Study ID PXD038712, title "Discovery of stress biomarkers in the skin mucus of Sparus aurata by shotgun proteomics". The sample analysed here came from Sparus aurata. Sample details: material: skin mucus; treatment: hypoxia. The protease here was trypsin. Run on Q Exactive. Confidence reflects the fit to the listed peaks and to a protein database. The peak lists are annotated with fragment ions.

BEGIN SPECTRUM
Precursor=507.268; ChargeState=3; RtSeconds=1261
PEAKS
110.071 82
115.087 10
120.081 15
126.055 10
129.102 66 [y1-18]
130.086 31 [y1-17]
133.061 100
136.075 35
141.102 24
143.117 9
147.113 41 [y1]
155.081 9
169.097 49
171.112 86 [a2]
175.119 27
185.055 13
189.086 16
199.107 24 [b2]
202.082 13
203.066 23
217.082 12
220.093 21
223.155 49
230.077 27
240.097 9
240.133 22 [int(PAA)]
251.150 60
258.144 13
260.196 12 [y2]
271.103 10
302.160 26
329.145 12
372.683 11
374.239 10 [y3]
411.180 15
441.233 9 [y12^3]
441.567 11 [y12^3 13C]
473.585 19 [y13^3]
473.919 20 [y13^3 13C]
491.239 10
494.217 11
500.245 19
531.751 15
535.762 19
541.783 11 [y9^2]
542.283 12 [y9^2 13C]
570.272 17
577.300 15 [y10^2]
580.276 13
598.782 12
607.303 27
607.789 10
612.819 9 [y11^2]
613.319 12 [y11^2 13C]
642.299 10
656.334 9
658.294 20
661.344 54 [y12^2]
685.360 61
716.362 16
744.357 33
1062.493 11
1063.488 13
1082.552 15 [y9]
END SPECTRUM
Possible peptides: {"TPPAAPDRNPENIK": "firm"}
Molecular formula: C65H106N20O22; Intensity explained: 32%; Bond coverage: 8 of 13; From protein: Neural cell adhesion molecule L1-like protein (LOC115585484, A0A671VY04); Residues: 711-724; Protein's organism: Sparus aurata; Observed mass: 1518.782 Da; Order not shown by the fragments: P6-E11